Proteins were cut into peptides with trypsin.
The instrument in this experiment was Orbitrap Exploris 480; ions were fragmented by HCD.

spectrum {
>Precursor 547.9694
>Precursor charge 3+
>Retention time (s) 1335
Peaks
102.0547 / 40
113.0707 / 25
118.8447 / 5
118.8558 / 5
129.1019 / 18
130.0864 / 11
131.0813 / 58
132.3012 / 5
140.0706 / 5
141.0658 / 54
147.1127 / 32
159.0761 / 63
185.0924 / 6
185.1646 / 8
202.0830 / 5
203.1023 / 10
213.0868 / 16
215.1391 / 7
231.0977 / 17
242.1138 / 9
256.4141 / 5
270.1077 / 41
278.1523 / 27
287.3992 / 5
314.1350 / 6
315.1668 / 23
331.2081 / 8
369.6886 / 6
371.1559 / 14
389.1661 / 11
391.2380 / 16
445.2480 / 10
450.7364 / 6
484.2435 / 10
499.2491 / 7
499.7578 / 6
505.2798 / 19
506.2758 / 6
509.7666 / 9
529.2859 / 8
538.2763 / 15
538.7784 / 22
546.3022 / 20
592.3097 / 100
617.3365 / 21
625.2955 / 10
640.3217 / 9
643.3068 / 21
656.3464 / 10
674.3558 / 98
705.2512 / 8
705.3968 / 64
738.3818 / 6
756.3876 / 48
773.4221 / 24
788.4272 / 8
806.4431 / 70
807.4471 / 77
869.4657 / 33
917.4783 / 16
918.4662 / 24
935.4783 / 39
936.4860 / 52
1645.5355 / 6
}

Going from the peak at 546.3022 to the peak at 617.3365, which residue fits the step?
The spacing comes out at 71.0343. That corresponds to alanine (A), residue mass 71.0371.

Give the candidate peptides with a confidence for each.
KENPSSILVGATNVGR (99%)

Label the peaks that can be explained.
331.2081 → y3
445.2480 → y4
546.3022 → y5
617.3365 → y6
674.3558 → y7
773.4221 → y8
643.3068 → b6
756.3876 → b7
869.4657 → b8
656.3464 → b13 2+
625.2955 → b6-H2O
738.3818 → b7-H2O
369.6886 → b7-H2O 2+
315.1668 → internal TNV
102.0547 → E immonium
Another precursor seems to contribute: GTETLSNLMK [z=2] - y1 147.1127, b2 159.0761, y2 278.1523, b4 389.1661, y3 391.2380, y4 505.2798, y5 592.3097, y6 705.3968, y7 806.4431, y8 935.4783